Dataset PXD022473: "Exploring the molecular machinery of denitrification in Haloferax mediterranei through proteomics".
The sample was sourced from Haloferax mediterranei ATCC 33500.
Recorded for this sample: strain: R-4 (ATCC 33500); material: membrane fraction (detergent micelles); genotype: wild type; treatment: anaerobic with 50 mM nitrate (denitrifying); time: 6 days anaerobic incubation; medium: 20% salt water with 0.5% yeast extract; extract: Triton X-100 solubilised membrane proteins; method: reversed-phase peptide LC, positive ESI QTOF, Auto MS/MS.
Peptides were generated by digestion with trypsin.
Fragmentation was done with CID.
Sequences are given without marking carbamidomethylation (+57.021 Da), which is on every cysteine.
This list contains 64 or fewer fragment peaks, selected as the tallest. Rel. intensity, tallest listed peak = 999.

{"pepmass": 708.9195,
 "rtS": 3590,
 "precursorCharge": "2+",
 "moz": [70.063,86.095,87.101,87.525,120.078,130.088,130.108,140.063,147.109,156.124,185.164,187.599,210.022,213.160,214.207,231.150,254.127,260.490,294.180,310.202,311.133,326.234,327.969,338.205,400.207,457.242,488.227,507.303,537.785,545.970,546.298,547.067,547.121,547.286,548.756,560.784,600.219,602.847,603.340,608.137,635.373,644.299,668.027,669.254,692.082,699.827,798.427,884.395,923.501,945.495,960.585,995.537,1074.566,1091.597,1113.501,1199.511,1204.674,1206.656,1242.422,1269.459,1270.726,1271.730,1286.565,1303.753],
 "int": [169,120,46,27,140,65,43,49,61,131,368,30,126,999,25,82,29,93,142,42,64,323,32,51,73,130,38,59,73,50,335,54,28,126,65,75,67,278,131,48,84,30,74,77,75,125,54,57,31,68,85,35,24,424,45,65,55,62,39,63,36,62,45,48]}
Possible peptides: {"IVIPANRPVYFK": "99%"}
Modified residues: none
Formula: C69H109N17O15
Calculated monoisotopic mass: 1415.8289 Da
Precursor error: -3.1 ppm
Matched intensity: 51%
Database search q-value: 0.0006
From protein: cytochrome-c oxidase (coxB, I3R3B9)
Precursor neutral mass: 1415.824 Da
Interpreted peaks:
294.180: y2
457.242: y3
923.501: y7
1091.597: y9
546.298: y9 2+
1204.674: y10
602.847: y10 2+
1303.753: y11
213.160: b2
960.585: b9
1270.726: b11
130.088: y1-NH3
1074.566: y9-NH3
537.785: y9-NH3 2+
185.164: a2
70.063: P immonium
86.095: L/I immonium